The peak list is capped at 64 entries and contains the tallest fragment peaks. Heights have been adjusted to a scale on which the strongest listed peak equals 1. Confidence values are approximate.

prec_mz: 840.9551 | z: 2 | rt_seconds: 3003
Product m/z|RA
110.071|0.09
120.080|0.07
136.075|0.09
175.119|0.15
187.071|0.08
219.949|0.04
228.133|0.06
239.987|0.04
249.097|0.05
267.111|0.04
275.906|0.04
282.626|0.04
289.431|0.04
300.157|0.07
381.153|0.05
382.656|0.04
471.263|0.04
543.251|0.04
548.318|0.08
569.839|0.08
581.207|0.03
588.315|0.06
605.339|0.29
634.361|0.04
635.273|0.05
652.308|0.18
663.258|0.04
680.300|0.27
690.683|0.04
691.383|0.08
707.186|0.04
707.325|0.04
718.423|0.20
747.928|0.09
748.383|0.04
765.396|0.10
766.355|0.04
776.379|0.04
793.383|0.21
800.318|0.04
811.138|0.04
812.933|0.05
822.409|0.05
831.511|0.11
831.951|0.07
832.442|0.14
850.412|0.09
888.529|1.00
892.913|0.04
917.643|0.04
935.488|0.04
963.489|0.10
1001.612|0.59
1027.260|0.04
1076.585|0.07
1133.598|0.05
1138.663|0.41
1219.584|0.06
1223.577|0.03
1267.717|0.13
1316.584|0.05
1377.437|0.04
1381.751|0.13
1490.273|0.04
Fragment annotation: 888.53 is y8, 1001.61 is y9, 1138.66 is y10, 605.34 is y5, 680.30 is b6, 793.38 is b7, 718.42 is y6, 652.31 is a6, 175.12 is y1, 832.44 is p-NH3++, 1267.72 is y11, 1381.75 is y12, 831.51 is y7, 963.49 is b9, 747.93 is y13++, 110.07 is immonium H, 850.41 is b8, 136.08 is immonium Y, 548.32 is y4, 691.38 is y12++, 187.07 is b2, 569.84 is y10++, 1076.59 is b10, 300.16 is b3, 831.95 is p-H2O++, 228.13 is internal LN, 588.32 is y5-NH3, 381.15 is internal NEH, 822.41 is a8, 1133.60 is b11, 634.36 is y11++, 935.49 is a9
Peptide matches:
1) GELNEHLGLLGPYIR	0.99
Modified residues: none | Molecular formula: C76H121N21O22 | Error: -2.3 ppm | Intensity explained: 79% | Cleavages seen: 11 of 14 | Precursor neutral mass: 1679.896 Da | Order not shown by the fragments: G1-E2, P12-I14

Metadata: Recorded for this sample: run type: standard. Dissociation method: HCD. No biological sample was used; the peptides were synthesised.